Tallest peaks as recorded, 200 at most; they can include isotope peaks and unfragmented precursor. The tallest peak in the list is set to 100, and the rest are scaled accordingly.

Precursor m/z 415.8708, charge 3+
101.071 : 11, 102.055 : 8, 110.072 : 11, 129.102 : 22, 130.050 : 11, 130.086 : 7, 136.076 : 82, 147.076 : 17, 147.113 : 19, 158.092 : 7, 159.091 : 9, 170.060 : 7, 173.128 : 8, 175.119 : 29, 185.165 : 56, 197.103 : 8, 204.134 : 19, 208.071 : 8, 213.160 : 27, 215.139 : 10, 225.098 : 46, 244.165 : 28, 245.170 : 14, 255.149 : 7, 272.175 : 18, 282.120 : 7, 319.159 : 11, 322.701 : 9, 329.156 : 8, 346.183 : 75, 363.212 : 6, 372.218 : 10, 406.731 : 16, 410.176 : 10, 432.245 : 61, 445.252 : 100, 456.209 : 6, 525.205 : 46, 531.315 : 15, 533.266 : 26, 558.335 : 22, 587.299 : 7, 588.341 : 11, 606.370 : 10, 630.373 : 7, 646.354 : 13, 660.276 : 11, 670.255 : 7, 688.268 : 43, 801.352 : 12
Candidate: SHGQDYLVGNR, secure, 99%
Monoisotopic mass: 1244.5898 Da; Error: +0.6 ppm; Stretches of unproven order: S1-H2, G9-N10
Fragment matches:
445.252: y4
136.076: Imm-Y
346.183: y3
185.165: internal LV-CO
225.098: b2
525.205: b5
688.268: b6
175.119: y1
213.160: internal LV
558.335: y5
801.352: b7
101.071: Imm-Q
110.072: Imm-H
660.276: a6
410.176: b4
197.103: a2
329.156: y3-NH3
158.092: y1-NH3
282.120: b3
670.255: b6-H2O

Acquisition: The sample was prepared from Mus musculus. Sample conditions: material: brain. The enzyme used for digestion was trypsin. The mass spectrometer used for acquisition was Q Exactive.